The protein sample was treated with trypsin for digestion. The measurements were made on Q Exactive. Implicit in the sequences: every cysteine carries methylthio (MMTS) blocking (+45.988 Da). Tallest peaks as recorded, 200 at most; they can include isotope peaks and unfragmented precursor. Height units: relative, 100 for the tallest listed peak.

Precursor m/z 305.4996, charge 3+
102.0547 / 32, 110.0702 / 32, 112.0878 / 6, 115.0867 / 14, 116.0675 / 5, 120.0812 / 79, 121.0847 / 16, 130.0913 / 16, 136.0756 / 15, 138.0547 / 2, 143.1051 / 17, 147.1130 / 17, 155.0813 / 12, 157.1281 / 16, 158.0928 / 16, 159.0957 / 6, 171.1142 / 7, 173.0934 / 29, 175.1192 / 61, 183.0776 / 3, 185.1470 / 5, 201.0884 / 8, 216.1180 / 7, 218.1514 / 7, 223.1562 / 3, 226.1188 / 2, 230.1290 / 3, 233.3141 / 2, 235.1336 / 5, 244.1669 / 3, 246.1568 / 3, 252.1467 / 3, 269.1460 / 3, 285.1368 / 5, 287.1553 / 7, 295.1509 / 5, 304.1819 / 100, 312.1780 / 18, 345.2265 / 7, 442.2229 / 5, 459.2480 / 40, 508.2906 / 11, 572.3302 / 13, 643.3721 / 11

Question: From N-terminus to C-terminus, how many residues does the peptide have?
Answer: 8 residues.

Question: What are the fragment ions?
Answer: y1 +R = 175.1192, y2 +H = 312.1780, y3 +F = 459.2480, y3++ = 230.1290, y4 +I = 572.3302, y5 +A = 643.3721, b2 +AE = 201.0884, y1-NH3 = 158.0928, y2-NH3 = 295.1509, y3-NH3 = 442.2229, b2-H2O = 183.0776, a2 = 173.0934, int(FH) = 285.1368, E immonium = 102.0547, H immonium = 110.0702, R-NH3 immonium = 112.0878, F immonium = 120.0812, F immonium isotope = 121.0847

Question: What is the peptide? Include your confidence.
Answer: AEAAIFHR
Chance of being right: 99%

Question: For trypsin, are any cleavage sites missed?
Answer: Zero missed sites.